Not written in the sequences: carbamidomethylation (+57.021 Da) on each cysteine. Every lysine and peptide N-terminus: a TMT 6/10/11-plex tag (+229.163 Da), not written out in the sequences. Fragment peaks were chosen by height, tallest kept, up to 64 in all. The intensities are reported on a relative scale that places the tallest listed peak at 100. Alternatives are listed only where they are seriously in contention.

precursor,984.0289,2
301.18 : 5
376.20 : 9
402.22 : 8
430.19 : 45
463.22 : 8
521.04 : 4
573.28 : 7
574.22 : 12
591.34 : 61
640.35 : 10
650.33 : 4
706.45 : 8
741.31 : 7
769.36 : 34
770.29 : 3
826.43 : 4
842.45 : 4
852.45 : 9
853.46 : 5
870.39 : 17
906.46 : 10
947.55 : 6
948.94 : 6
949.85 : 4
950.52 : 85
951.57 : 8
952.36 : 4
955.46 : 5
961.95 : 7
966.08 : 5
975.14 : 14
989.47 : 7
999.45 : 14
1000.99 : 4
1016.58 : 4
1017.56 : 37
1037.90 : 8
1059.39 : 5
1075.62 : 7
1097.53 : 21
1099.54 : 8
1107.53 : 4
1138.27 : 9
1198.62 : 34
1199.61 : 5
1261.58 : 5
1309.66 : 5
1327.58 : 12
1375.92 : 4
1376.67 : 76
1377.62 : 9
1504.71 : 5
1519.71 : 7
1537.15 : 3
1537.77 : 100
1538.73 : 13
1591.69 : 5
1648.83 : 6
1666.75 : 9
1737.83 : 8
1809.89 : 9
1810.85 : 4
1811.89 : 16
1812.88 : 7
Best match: AEPLETFPFDQSK, probability 99%
Modified residues: only the fixed ones
Chemical formula: C85[13C]8H141N17[15N]2O27
Calculated monoisotopic mass: 1966.0453 Da
Precursor mass error: -1.1 ppm
Bond coverage: 10 of 12
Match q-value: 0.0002
Measured neutral mass: 1966.043 Da
Identified fragments:
376.20 y1
463.22 y2
591.34 y3
706.45 y4
950.52 y6
1097.53 y7
1198.62 y8
1327.58 y9
1537.77 y11
1666.75 y12
301.18 b1
430.19 b2
640.35 b4
769.36 b5
870.39 b6
1017.56 b7
1261.58 b9
1376.67 b10
1504.71 b11
1591.69 b12
573.28 y3-H2O
574.22 y3-NH3
1309.66 y9-H2O
1519.71 y11-H2O
1648.83 y12-H2O
852.45 b6-H2O
999.45 b7-H2O
402.22 a2
741.31 a5
842.45 a6
989.47 a7
975.14 prec-H2O^2
770.29 b5 13C
951.57 y6 13C
1199.61 y8 13C
1377.62 b10 13C
1538.73 y11 13C

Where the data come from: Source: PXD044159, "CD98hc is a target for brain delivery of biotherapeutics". The sample originates from Homo sapiens. Digestion protease: trypsin. Fragmentation was carried out by CID, with Orbitrap Fusion as the instrument. MS2 resolution: low (0.5 m/z tolerance).